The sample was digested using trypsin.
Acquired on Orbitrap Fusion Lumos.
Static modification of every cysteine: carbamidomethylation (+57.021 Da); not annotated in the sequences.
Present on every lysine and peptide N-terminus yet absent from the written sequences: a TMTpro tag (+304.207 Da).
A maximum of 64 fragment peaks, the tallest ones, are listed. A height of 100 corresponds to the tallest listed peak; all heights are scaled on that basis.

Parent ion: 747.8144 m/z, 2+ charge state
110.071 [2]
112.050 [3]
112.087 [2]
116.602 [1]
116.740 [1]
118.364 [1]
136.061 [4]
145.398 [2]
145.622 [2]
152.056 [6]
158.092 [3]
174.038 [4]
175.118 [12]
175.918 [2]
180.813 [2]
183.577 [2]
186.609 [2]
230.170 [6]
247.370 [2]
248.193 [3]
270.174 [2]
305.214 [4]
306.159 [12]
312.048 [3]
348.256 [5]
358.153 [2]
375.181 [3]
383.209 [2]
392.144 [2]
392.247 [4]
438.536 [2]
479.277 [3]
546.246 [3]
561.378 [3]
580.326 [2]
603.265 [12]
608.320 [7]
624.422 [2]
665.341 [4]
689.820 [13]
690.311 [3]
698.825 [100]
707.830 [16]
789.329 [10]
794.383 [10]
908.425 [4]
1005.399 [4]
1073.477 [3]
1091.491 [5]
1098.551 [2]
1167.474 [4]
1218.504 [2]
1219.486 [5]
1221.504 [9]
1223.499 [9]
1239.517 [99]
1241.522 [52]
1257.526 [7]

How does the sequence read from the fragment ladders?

Taking the precursor at m/z 747.8144 with its charge of 2+, we get a neutral mass of 1493.614 Da.

Series: b; read from: N-terminus; start: a proton (1.007):
b1 392.247: +391.240 = S with the terminal +304.21
b2 479.277: +87.030 = S
b3 608.320: +129.043 = E
b4 665.341: +57.021 = G
b5 794.383: +129.042 = E
b 908.425: +114.042 = possibly N, or G + G
Last b -> MH+ - H2O (whole peptide): 568.19 = an unread stretch

So far the sequence reads SSEGE<114.042><568.19>, with masses in place of the unread parts.

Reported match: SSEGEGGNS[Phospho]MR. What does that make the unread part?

114.042 Da is GG, whose residues add up to 114.043.
568.19 Da is NS[Phospho]MR, whose residues add up to 568.183.
The whole peptide comes to 1493.614 Da, against 1493.614 measured.

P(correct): 0.99
Marked peaks: 175.118 = y1 | 306.159 = y2 | 392.247 = b1 | 479.277 = b2 | 608.320 = b3 | 665.341 = b4 | 794.383 = b5 | 908.425 = b7 | 158.092 = y1-NH3 | 375.181 = y3-H3PO4 | 546.246 = y5-H3PO4 | 603.265 = y6-H3PO4 | 789.329 = y8-H3PO4 | 1005.399 = y10-H3PO4 | 1091.491 = b9-H3PO4 | 580.326 = a3 | 698.825 = parent-H3PO4 2+ | 112.087 = Imm-R-NH3 | 305.214 = tag ion